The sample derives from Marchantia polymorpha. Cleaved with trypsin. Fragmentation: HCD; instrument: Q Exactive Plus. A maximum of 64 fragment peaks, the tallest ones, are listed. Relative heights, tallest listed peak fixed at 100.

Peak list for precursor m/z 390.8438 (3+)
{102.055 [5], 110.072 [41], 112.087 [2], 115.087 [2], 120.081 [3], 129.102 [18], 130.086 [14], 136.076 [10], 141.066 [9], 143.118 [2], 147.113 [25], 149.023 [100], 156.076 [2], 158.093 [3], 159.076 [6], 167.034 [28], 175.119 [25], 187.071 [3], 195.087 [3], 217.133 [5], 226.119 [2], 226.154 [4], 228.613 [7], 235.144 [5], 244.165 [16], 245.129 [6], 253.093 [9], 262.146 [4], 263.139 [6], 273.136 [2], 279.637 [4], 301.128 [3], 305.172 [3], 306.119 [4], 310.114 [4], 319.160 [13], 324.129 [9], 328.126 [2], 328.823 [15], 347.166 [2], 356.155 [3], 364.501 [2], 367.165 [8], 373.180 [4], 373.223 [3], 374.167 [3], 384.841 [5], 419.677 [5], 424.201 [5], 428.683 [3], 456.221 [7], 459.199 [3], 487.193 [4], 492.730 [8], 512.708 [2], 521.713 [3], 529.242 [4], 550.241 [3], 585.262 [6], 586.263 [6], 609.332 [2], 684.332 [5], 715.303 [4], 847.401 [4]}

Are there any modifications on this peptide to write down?
Modifications to report: none.

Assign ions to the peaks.
immonium H = 110.072 | y1 = 147.113 | y1-H2O = 129.102 | y8³⁺ = 328.823 | y1-NH3 = 130.086 | y3 = 319.160 | immonium Y = 136.076 | b3 = 324.129 | y9³⁺ = 367.165 | y8²⁺ = 492.730 | y4 = 456.221 | y4²⁺ = 228.613 | a2 = 159.076 | b5 = 586.263 | y5 = 585.262 | y6 = 684.332 | parent-H2O³⁺ = 384.841 | y7²⁺ = 424.201 | immonium E = 102.055 | b4 = 487.193 | b3-H2O = 306.119 | HYVE internal = 529.242 | y7 = 847.401 | HGD internal = 310.114 | b6 = 715.303 | b2 = 187.071 | y9²⁺ = 550.241 | a4 = 459.199 | b9²⁺ = 512.708

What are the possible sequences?
ADHYVEHGDK, probability 99%